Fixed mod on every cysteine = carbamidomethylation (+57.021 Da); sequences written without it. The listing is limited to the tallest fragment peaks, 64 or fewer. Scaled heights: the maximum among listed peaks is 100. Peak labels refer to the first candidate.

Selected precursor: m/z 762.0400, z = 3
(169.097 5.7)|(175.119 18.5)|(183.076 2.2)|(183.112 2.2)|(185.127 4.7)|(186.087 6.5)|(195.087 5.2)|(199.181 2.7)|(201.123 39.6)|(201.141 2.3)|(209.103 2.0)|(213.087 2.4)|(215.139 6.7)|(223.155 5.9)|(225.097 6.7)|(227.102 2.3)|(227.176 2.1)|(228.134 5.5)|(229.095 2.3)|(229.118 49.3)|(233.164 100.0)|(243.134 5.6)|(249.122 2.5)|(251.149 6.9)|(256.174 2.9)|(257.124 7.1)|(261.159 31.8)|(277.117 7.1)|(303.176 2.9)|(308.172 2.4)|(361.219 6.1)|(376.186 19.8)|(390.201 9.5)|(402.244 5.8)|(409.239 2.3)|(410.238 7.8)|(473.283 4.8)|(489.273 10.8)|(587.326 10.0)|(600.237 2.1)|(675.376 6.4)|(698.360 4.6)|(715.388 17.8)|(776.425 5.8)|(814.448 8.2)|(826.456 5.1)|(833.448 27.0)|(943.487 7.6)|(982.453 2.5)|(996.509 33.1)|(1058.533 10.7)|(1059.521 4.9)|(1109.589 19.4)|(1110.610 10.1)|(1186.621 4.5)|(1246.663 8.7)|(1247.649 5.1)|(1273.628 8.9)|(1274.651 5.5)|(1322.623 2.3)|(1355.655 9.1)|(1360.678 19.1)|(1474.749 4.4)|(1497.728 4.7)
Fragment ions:
ion	m/z
a2	233.164
y9	996.509
b2	261.159
y8	833.448
y10	1109.589
y1	175.119
y4	489.273
b3	390.201
internal AGQ	257.124
internal HL	251.149
internal IE-CO	215.139
internal GQ	186.087
y6	675.376
y3	361.219
internal HL-CO	223.155
y7	776.425
internal IE	243.134
internal VQ	228.134
y19-H2O 2+	1059.521
y13	1474.749
y2-H2O	256.174
Shortlist:
* FIEAGQYNNHLYGTSVQSVR with an M+1 precursor, probability 0.50
* FIEAGQ(deam)YNNHLYGTSVQSVR, probability 0.25
* FIEAGQYN(deam)NHLYGTSVQSVR, probability 0.10
Observed mass: 2283.098 Da (M+1 peak)

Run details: Sample from Homo sapiens. The sample: material: eutopic endometrial stromal cells; clinical group: control (no endometriosis); method: SILAC spike-in standard, Q Exactive LC-MS/MS. The proteins had been digested by trypsin. Fragmentation technique: HCD.